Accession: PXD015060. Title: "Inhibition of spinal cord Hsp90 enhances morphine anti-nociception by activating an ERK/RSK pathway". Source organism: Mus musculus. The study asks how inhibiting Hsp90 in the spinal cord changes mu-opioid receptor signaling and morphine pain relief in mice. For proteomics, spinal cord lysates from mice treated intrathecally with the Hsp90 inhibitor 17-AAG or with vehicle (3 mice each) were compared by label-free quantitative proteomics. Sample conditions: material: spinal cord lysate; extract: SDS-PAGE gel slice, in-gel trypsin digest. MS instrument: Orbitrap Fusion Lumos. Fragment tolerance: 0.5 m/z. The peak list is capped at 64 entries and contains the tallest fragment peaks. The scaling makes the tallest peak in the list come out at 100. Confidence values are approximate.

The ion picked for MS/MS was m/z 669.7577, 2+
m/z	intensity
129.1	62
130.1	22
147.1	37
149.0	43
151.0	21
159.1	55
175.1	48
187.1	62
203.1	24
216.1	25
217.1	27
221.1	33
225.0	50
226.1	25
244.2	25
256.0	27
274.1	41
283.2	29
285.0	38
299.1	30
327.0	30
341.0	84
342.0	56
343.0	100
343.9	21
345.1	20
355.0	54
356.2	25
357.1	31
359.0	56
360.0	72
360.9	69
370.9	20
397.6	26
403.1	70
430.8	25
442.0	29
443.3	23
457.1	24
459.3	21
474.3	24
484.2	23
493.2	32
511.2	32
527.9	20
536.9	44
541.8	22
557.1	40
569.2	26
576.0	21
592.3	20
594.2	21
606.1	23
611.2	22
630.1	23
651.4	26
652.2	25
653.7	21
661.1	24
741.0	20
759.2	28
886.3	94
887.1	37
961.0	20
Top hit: ADS[Phospho]VCDGHAAGQK
Confidence: 99%
Also possible: none
Modifications: phosphorylation on S3 | Precursor error: -4.7 ppm | Explained intensity: 27% | Species: Mus musculus | Neutral mass: 1337.501 Da
Identified fragments: y1-H2O+ 129.1, y1+ 147.1, a2+ 159.1, b2+ 187.1, b3-H3PO4+ 256.0, b4-H3PO4+ 355.0, y4+ 403.1, y5-NH3+ 457.1, y5+ 474.3, y10++ 493.2, y6-NH3+ 594.2, y6+ 611.2, b7-H3PO4+ 630.1, y9+ 886.3